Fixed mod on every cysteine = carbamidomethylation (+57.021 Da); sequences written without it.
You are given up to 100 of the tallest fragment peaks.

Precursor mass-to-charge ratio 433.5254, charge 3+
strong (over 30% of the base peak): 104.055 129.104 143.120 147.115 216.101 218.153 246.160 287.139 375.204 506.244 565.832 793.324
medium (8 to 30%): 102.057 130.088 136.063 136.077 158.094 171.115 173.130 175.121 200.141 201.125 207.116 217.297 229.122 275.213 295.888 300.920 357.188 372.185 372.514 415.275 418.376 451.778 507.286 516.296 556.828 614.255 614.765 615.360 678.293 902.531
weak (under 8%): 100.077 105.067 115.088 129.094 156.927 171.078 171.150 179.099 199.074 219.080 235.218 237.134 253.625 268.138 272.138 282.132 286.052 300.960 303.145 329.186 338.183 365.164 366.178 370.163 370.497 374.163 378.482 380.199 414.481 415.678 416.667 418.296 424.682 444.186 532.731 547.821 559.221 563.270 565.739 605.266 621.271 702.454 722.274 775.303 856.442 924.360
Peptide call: AYRN(deam)GDDMEAR
ID confidence: 0.60
Lower-ranked matches: other - 0.40
Assigned peaks:
| m/z | ion |
|---|---|
| 175.121 | y1 |
| 246.160 | y2 |
| 375.204 | y3 |
| 621.271 | y5 |
| 532.731 | y9^2+ |
| 614.255 | y10^2+ |
| 506.244 | b4 |
| 253.625 | b4^2+ |
| 563.270 | b5 |
| 282.132 | b5^2+ |
| 678.293 | b6 |
| 793.324 | b7 |
| 924.360 | b8 |
| 158.094 | y1-NH3 |
| 357.188 | y3-H2O |
| 179.099 | y3-H2O^2+ |
| 605.266 | y10-H2O^2+ |
| 775.303 | b7-H2O |
| 207.116 | a2 |
| 444.186 | internal-RN(deam)GD |
| 102.057 | imm(E) |
| 104.055 | imm(M) |
| 136.077 | imm(Y) |

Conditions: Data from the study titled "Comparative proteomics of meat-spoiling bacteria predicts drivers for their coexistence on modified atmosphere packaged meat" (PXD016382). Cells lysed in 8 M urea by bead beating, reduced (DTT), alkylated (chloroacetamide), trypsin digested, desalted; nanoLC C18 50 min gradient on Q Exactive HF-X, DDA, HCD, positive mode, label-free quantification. Digestion: trypsin. The peptide ions were fragmented by HCD; the mass spectrometer was Q Exactive HF-X.